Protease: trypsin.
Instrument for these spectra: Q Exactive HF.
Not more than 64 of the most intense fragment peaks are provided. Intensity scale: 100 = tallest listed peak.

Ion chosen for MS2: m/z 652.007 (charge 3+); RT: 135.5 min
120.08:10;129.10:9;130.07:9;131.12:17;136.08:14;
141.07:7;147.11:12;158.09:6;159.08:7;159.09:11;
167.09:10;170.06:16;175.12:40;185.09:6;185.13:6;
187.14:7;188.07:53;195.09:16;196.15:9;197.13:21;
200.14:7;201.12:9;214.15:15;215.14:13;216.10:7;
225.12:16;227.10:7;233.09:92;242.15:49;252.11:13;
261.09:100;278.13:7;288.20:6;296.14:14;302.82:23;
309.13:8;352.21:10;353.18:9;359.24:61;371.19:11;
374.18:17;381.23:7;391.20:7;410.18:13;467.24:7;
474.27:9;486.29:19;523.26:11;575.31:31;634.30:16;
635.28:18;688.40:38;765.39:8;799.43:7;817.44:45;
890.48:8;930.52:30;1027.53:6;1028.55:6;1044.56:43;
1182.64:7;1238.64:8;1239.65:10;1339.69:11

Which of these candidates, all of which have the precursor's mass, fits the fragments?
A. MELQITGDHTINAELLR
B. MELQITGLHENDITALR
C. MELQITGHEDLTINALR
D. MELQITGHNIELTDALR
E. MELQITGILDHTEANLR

D
Count of matched b and y ions: 6 for A, 8 for B, 9 for C, 13 for D and 6 for E.

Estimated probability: 0.99
Annotated peaks: 175.12: y1; 288.20: y2; 359.24: y3; 474.27: y4; 575.31: y5; 688.40: y6; 817.44: y7; 930.52: y8; 1044.56: y9; 1238.64: y11; 1339.69: y12; 261.09: b2; 374.18: b3; 158.09: y1-NH3; 799.43: y7-H2O; 1027.53: y9-NH3; 233.09: a2; 141.07: TG-H2O internal; 159.08: TG internal; 167.09: GH-CO internal; 185.13: AL internal; 187.14: IT-CO internal; 195.09: GH internal; 197.13: IT-H2O internal; 214.15: LQ-CO internal; 215.14: IT internal; 242.15: LQ internal; 252.11: HN internal; 278.13: TGH-H2O internal; 296.14: TGH internal; 309.13: GHN internal; 353.18: ELQ-H2O internal; 371.19: ELQ internal; 410.18: TGHN internal; 1239.65: y11 iso1